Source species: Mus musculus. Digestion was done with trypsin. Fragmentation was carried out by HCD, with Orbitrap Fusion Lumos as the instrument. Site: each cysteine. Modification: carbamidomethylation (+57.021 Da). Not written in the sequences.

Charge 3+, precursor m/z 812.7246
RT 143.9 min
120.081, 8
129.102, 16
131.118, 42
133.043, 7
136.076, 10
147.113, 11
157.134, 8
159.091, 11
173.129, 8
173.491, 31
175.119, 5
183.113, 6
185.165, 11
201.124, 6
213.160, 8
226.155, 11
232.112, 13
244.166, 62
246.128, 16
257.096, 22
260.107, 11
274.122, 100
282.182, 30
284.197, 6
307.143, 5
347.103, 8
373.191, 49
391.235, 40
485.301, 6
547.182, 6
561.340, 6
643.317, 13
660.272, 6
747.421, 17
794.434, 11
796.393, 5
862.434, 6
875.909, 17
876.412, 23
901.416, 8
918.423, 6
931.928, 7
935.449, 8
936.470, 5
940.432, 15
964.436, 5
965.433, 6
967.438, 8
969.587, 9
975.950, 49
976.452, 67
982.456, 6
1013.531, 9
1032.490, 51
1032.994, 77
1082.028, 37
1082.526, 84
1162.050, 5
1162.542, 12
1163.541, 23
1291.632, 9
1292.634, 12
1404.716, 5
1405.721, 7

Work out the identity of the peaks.
120.081 = immonium F; 129.102 = y1-H2O; 133.043 = immonium C(cam); 147.113 = y1; 159.091 = immonium W; 185.165 = int(VI-CO); 213.160 = int(VI); 226.155 = y2-H2O; 232.112 = int(CV-CO); 244.166 = y2; 246.128 = a2; 260.107 = int(CV); 274.122 = b2; 284.197 = int(VIA); 347.103 = int(ECG); 373.191 = b3; 391.235 = y3; 561.340 = y5; 747.421 = y6; 875.909 = y15++; 876.412 = y15++ isotope; 940.432 = y16++; 967.438 = y17-NH3++; 975.950 = y17++; 976.452 = y17++ isotope; 1032.490 = y18++; 1032.994 = y18++ isotope; 1082.028 = y19++; 1082.526 = y19++ isotope; 1162.050 = y20++; 1162.542 = y20++ isotope; 1163.541 = y10; 1291.632 = y11; 1292.634 = y11 isotope; 1404.716 = y12; 1405.721 = y12 isotope

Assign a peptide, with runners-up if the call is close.
LCVIAECGELKEGDDWGIFPK (prob. 0.99)

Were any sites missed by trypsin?
Total missed: 1 (after K11).

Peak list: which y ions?
y1, y2, y3, y5, y6, y10, y11, y12, y15, y16, y17, y18, y19 and y20.

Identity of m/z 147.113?
Peak m/z 147.113 -> y1: the last residue (K), charge 1+.